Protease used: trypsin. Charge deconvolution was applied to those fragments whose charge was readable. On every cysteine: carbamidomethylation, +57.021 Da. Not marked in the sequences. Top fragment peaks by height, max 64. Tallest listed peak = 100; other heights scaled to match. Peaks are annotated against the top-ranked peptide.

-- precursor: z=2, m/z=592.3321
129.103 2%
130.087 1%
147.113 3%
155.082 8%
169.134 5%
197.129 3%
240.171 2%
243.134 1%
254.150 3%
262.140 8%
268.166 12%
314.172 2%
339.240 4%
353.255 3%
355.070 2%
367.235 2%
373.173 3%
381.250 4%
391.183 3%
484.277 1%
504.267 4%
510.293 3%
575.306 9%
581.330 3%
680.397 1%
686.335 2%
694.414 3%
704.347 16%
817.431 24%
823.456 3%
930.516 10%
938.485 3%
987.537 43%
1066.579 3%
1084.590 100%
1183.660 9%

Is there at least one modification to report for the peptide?
No modifications to list.

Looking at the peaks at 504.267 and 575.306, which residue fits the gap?
They sit 71.039 apart, and that matches alanine (A) (residue mass 71.037).

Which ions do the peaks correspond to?
y1-H2O 129.10
y1-NH3 130.09
y1 147.11
int. PG 155.08
a2 169.13
b2 197.13
int. LE 243.13
b3 254.15
y2 262.14
int. PGL 268.17
int. LEA 314.17
a4 339.24
b4 367.24
y3-H2O 373.17
int. PGLL 381.25
y3 391.18
y4 504.27
int. PGLLE 510.29
y5 575.31
int. PGLLEA 581.33
b7 680.40
y6-H2O 686.34
y6 704.35
y7 817.43
y8 930.52
y9 987.54
y10-H2O 1066.58
y10 1084.59
parent 1183.66

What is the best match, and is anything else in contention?
1) VPGLLEALEDK (high, 99%)

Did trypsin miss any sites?
It has none.

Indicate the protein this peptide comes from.
Sulfide:quinone oxidoreductase, mitochondrial (LOC113494746, A0A7E5VLC4, Trichoplusia ni), residues 141 to 151.

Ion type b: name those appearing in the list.
b2, b3, b4 and b7.